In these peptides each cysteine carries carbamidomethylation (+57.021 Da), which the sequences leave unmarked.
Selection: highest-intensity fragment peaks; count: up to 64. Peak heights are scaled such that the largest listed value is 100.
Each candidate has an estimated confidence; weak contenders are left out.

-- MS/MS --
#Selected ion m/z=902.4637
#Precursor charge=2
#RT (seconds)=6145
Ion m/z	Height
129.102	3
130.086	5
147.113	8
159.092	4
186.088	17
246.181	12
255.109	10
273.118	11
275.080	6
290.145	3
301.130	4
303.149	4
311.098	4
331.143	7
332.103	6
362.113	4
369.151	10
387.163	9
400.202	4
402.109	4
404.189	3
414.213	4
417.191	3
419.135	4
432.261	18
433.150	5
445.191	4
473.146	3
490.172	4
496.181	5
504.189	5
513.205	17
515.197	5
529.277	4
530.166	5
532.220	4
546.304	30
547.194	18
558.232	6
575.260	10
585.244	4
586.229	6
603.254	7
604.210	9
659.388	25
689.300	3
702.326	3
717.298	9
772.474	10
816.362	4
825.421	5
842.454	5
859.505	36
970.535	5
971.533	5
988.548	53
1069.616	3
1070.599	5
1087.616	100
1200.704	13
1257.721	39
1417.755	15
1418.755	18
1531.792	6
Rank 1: [Carbamyl]-AASNCGIVESILNWVK
Match probability: 90%
Formula: C78H126N22O25S; Calculated mass: 1802.8985 Da; Error: +7.9 ppm; Cleavages seen: 14 of 15; Measured neutral mass: 1802.913 Da; Order not fixed by the main ion series: A1-A2
Matched peaks: 1087.616 [y9], 988.548 [y8], 1257.721 [y11], 859.505 [y7], 546.304 [y4], 659.388 [y5], 547.194 [b5], 432.261 [y3], 1418.755 [y12+i], 186.088 [b2], 1417.755 [y12], 1200.704 [y10], 246.181 [y2], 273.118 [b3], 255.109 [b3-18], 369.151 [b4-18], 772.474 [y6], 387.163 [b4], 604.210 [b6], 717.298 [b7], 147.113 [y1], 331.143 [internal CGI], 332.103 [internal NCG], 275.080 [internal NC], 1531.792 [y13], 530.166 [b5-17], 971.533 [y8-18+i], 970.535 [y8-18], 1070.599 [y9-17], 433.150 [internal ASNC], 130.086 [y1-17], 414.213 [internal LNW], 362.113 [internal SNC], 301.130 [internal NW], 529.277 [y4-17], 159.092 [W immonium], 419.135 [internal SNCG], 816.362 [b8], 129.102 [y1-18], 689.300 [a7]

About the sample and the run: Species sampled: Homo sapiens. Sample details: strain: U2OS; treatment: untreated; time: 0 h; extract: His10-SUMO-2 conjugate purification (denaturing). Enzymatic digestion was performed using trypsin. Precursor fragmentation: HCD.